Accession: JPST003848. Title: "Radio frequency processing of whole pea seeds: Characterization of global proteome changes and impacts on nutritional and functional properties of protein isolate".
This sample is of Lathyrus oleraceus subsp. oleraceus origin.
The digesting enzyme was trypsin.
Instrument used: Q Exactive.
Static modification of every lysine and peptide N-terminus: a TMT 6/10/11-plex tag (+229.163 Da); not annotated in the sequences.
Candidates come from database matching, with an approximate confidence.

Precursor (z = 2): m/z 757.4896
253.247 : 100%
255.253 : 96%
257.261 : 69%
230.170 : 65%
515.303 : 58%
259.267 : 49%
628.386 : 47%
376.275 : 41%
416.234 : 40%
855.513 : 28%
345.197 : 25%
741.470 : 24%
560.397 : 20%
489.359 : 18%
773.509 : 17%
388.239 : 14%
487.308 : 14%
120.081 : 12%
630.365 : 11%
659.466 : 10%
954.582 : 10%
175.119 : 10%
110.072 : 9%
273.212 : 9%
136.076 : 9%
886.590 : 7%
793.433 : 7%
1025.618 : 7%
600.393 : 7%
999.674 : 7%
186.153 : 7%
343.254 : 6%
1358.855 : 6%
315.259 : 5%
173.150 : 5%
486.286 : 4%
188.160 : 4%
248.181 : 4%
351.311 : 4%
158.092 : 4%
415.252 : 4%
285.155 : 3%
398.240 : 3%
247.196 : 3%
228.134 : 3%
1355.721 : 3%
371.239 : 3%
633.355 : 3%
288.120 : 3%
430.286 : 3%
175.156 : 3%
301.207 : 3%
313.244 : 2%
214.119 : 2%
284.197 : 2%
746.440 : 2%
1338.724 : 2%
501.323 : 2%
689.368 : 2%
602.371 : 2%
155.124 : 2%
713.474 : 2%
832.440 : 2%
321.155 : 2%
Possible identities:
1. DAVLINVAIK (prob. 0.99)
Elemental formula: C64[13C]8H126N14[15N]2O18
Theoretical neutral mass: 1512.9645 Da
Share of listed intensity explained: 50%
Bonds covered: 9 of 9
Taxon: Pisum sativum
Neutral mass: 1512.965 Da
Residues the ladder does not order: none
Assignments:
214.12,internal NV
228.13,internal IN
230.17,whole tag
284.20,internal AVL
285.16,internal NVA
345.20,b1
376.28,y1
388.24,a2
398.24,internal INVA
416.23,b2
487.31,a3
489.36,y2
515.30,b3
560.40,y3
600.39,a4
628.39,b4
659.47,y4
713.47,a5
741.47,b5
773.51,y5
855.51,b6
886.59,y6
954.58,b7
999.67,y7
1025.62,b8